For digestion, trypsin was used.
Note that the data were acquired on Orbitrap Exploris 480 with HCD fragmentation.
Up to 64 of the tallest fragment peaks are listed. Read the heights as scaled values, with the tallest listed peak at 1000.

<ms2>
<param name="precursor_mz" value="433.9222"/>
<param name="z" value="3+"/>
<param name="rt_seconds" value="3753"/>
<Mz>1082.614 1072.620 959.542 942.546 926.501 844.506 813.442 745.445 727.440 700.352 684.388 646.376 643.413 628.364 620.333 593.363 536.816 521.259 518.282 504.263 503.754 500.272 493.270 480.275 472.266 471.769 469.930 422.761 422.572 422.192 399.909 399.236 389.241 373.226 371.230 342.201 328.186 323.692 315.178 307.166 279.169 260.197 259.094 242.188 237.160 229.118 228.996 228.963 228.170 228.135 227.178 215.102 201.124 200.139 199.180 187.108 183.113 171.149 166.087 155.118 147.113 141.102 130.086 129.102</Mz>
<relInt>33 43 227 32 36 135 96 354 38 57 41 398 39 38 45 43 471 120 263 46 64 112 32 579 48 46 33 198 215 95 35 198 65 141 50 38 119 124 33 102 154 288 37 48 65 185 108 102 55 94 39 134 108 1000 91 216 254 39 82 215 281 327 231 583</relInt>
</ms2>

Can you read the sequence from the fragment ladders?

With m/z 433.9222 and charge 3+, the precursor has a neutral mass of 1298.745 Da.

The y series is read from the C-terminus and starts from water plus a proton (19.018):
y1 147.113: +128.095 = K
y2 260.197: +113.084 = L/I
y3 389.241: +129.044 = E
y4 518.282: +129.041 = E
y5 646.376: +128.094 = K
y6 745.445: +99.069 = V
y7 844.506: +99.061 = V
y8 959.542: +115.036 = D
y9 1072.620: +113.078 = L/I
From the final y ion to the whole peptide (MH+): 227.13 = tentatively A + R, or L/I + N, or Q + V, order unknown

So far the sequence reads [gap 227.13]LDVVKEELK, with masses in place of the unread parts. Each L may be isoleucine.

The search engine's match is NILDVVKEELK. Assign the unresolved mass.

NI accounts for the 227.13 gap (calc. 227.127).
The whole peptide comes to 1298.745 Da, against 1298.745 measured.

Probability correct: 99%
Peak assignments:
* 147.11 = y1
* 260.20 = y2
* 389.24 = y3
* 518.28 = y4
* 646.38 = y5
* 323.69 = y5++
* 745.45 = y6
* 373.23 = y6++
* 844.51 = y7
* 422.76 = y7++
* 959.54 = y8
* 480.28 = y8++
* 1072.62 = y9
* 536.82 = y9++
* 593.36 = y10++
* 228.14 = b2
* 129.10 = y1-H2O
* 130.09 = y1-NH3
* 242.19 = y2-H2O
* 371.23 = y3-H2O
* 500.27 = y4-H2O
* 628.36 = y5-H2O
* 315.18 = y5-NH3++
* 727.44 = y6-H2O
* 200.14 = a2
* 187.11 = DV-CO internal
* 199.18 = IL-CO internal
* 201.12 = LD-CO internal
* 215.10 = DV internal
* 227.18 = IL internal
* 228.17 = VK internal
* 229.12 = LD internal
* 259.09 = EE internal
* 328.19 = LDV internal
* 342.20 = ILD internal